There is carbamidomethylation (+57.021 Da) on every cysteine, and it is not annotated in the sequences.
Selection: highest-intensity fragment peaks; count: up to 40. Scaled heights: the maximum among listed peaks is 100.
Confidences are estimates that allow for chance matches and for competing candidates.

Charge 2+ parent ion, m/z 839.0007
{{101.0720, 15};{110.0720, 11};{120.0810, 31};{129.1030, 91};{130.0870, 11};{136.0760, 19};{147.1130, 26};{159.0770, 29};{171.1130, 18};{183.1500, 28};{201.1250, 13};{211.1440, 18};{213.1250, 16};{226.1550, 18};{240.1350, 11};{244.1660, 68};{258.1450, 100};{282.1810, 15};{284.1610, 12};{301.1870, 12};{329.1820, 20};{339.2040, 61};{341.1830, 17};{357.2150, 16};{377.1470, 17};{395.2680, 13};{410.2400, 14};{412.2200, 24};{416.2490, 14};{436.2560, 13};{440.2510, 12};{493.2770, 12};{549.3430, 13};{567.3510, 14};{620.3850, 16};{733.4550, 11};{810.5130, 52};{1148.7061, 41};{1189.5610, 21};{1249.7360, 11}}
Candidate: TGVVATPIQPALITAPK (prob. 0.99)
Molecular formula: C77H133N19O22 | Calculated mass: 1675.9873 Da | Error: -0.2 ppm | Share of listed intensity explained: 72% | Bond coverage: 8 of 16 | Protein: Elongator complex protein 1 (NCU01486, V5INF5) | Residues: 788-804 | Taxon: Neurospora crassa | Measured neutral mass: 1675.987 Da | Order taken from the database: T1-G2, A5-T6, P7-Q9, P10-I13, T14-A15
Fragment matches: 147.1130 = y1, 244.1660 = y2, 416.2490 = y4, 810.5130 = y8, 1148.7061 = y11, 159.0770 = b2, 258.1450 = b3, 357.2150 = b4, 129.1030 = y1-H2O, 130.0870 = y1-NH3, 226.1550 = y2-H2O, 240.1350 = b3-H2O, 339.2040 = b4-H2O, 410.2400 = b5-H2O, 171.1130 = int. VA, 183.1500 = int. PI-CO, 211.1440 = int. PI, 282.1810 = int. PAL, 395.2680 = int. PALI, 436.2560 = int. PIQP, 440.2510 = int. TPIQ, 567.3510 = int. PALITA, 101.0720 = imm. Q

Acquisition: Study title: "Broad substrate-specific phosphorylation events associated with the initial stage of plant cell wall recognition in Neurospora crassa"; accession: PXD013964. Organism(s): Neurospora crassa. Sample details: strain: FGSC 2489; genotype: wild type; medium: Vogel's salts, pre-grown on 2% sucrose; treatment: cellobiose; dose: 0.5%; time: 2 minute. Protease: trypsin. For these measurements the instrument was Q Exactive.